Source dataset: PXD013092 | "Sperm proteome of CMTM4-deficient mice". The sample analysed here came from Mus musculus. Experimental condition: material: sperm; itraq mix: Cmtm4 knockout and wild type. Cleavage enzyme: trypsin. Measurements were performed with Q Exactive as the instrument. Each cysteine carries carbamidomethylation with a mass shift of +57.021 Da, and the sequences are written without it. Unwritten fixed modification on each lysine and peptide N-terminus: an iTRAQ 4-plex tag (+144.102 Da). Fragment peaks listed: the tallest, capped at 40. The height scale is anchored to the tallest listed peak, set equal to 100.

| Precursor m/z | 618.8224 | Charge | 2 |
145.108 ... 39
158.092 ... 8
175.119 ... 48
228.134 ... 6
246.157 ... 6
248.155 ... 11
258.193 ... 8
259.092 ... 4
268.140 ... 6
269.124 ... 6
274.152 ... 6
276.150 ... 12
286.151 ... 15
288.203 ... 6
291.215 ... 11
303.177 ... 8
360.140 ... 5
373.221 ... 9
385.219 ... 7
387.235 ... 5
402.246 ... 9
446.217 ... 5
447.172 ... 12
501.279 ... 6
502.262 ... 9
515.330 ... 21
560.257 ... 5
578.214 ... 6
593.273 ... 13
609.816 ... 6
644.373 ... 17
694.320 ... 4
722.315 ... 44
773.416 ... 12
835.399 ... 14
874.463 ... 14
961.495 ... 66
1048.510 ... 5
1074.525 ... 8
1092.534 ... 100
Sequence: MSTEEIVQR
Confidence: firm, 99%
Modified residues: only the fixed ones; Chemical formula: C48[13C]3H89N14[15N]O18S; Mass error: +0.1 ppm; Backbone bonds with an ion: 8 of 8; From protein: 26S proteasome regulatory subunit 6A (Psmc3, O88685); Residues: 39-47; Taxon: Mus musculus; Observed mass: 1235.630 Da; Stretches of unproven order: none
Assignments: intact tag at 145.11 | y1-17 at 158.09 | y1 at 175.12 | VQ internal at 228.13 | a1 at 248.16 | EE internal at 259.09 | b1 at 276.15 | y2-17 at 286.15 | y2 at 303.18 | TEE internal at 360.14 | y3-17 at 385.22 | y3 at 402.25 | b3-18 at 446.22 | STEE internal at 447.17 | y4 at 515.33 | b4 at 593.27 | parent-18^2+ at 609.82 | y5 at 644.37 | a5 at 694.32 | b5 at 722.32 | y6 at 773.42 | b6 at 835.40 | y7 at 874.46 | y8 at 961.50